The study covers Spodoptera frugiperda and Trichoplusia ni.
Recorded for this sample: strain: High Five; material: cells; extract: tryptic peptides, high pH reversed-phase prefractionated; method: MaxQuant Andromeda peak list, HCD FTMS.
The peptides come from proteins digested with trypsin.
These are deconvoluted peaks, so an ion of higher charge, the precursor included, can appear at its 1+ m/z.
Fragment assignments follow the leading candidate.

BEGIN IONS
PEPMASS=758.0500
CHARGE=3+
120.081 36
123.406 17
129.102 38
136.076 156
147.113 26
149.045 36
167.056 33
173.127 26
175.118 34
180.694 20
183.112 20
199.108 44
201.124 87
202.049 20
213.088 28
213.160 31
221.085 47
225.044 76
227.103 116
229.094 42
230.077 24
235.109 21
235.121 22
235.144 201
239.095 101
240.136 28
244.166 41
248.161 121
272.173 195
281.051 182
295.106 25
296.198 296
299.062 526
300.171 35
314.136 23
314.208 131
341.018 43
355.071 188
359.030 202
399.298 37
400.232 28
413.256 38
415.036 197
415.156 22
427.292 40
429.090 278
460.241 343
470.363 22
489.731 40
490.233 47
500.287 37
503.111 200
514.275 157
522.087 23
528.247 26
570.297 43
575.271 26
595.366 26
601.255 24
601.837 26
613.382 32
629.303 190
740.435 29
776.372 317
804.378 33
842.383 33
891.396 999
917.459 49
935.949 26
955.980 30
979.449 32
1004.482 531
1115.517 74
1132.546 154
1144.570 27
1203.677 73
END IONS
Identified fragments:
175.118 → y1
272.173 → y2
400.232 → y3
514.275 → y4
629.303 → y5
776.372 → y6
891.396 → y7
1004.482 → y8
1132.546 → y9
201.124 → b2
314.208 → b3
427.292 → b4
1115.517 → y9-17
183.112 → b2-18
296.198 → b3-18
595.366 → b5-18
173.127 → a2
399.298 → a4
230.077 → ND internal
300.171 → IW internal
413.256 → IIW internal
415.156 → NDGQ internal
500.287 → SIIW internal
120.081 → F immonium
Candidate: LSIIWLNDGQQIDFDNQPR (secure)
Molecular formula: C101H154N28O32
Calculated mass: 2271.1284 Da
Error: -0.1 ppm
Explained intensity: 46%
Bond coverage: 12 of 18
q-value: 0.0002
Protein: Hemolin (LOC113502124, A0A7E5WF33)
Precursor neutral mass: 2271.128 Da